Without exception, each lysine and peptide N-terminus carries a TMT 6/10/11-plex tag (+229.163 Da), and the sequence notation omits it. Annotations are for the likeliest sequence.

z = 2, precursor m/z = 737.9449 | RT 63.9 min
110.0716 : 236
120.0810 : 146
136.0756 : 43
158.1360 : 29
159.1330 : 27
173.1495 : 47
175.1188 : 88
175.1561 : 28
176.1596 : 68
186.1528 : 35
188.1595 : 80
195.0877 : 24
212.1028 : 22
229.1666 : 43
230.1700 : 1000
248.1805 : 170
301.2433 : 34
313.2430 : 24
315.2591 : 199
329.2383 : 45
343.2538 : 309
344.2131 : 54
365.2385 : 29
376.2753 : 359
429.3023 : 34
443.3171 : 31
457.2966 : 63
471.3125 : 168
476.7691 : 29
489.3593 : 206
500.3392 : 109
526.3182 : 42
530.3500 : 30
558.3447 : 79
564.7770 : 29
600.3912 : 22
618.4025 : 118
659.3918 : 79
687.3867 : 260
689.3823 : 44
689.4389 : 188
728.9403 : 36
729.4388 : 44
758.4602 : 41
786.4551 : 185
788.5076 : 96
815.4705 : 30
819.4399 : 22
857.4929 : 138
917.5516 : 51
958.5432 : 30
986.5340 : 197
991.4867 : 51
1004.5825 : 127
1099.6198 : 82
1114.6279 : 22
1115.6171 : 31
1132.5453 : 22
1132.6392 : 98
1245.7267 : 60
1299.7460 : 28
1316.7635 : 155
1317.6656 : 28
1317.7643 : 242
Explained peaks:
y1 376.2753
y2 489.3593
y3 618.4025
y4 689.4389
y5 788.5076
y6 917.5516
y7 1004.5825
y8 1132.6392
b1 343.2538
b2 471.3125
b3 558.3447
b4 687.3867
b5 786.4551
b6 857.4929
b7 986.5340
b8 1099.6198
y3-H2O 600.3912
y8-H2O 1114.6279
y8-NH3 1115.6171
a1 315.2591
a2 443.3171
a3 530.3500
a4 659.3918
a5 758.4602
a7 958.5432
parent-H2O^2 728.9403
parent-NH3^2 729.4388
tag ion 230.1700
Candidates, best first:
* LQSEVAELK 99%
Modified residues: only the fixed ones | Molecular formula: C60[13C]8H117N13[15N]2O20 | Monoisotopic mass: 1473.8808 Da | Mass error: -3.8 ppm | Matched intensity: 65% | Species: Equus caballus

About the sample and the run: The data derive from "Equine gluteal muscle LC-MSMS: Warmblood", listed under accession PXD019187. Sample from Equus caballus. Recorded for this sample: strain: Warmblood; material: gluteus medius muscle; mixed groups: myofibrillar myopathy and control horses in one TMT10 set; extract: RIPA buffer protein extract, tryptic peptides. The protease here was trypsin. Instrument used: Q Exactive HF.